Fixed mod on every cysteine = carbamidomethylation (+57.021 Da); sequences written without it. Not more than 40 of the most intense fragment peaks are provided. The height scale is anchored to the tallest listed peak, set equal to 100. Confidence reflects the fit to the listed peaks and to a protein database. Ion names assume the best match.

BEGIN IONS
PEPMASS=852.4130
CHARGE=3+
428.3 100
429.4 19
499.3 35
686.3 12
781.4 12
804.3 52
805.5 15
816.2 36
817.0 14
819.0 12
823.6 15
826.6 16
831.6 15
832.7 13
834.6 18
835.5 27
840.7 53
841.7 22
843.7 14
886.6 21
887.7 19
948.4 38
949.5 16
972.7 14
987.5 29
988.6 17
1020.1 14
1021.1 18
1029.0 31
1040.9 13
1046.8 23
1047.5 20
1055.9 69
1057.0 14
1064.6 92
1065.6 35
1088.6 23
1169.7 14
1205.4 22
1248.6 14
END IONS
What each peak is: y4 at 428.3, y5 +A at 499.3, y8 +NCL at 886.6, y9 +T at 987.5, y10 +T at 1088.6, y11 +C at 1248.6, y15^2 at 804.3, b8 at 948.4, b15^2 at 835.5, b17^2 +NC at 972.7, b18^2 +L at 1029.0, b19^2 +A at 1064.6, b21^2 +PL at 1169.7, b22^2 +A at 1205.4, b15-H2O^2 at 826.6, b18-H2O^2 at 1020.1, b19-H2O^2 or b19-NH3^2 at 1055.9, y4+i at 429.4, b8+i at 949.5, y9+i at 988.6
First choice: YSKDQNIVSNASCTTNCLAPLAK
Chance of being right: 90%
Other possibilities: none close
Molecular formula: C106H175N31O38S2 | Calculated mass: 2554.2156 Da | Precursor error: +0.6 ppm | Backbone bonds with an ion: 10 of 22 | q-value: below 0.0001 | Neutral mass: 2554.217 Da | Order taken from the database: Y1-V8, S9-S12, N16-C17, P20-L21

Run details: Species: Magallana gigas. Conditions of this sample: material: gill mitochondria; extract: phosphoprotein-enriched mitochondrial proteins. enzyme=trypsin. Expect fragment mass errors of up to 0.5 m/z.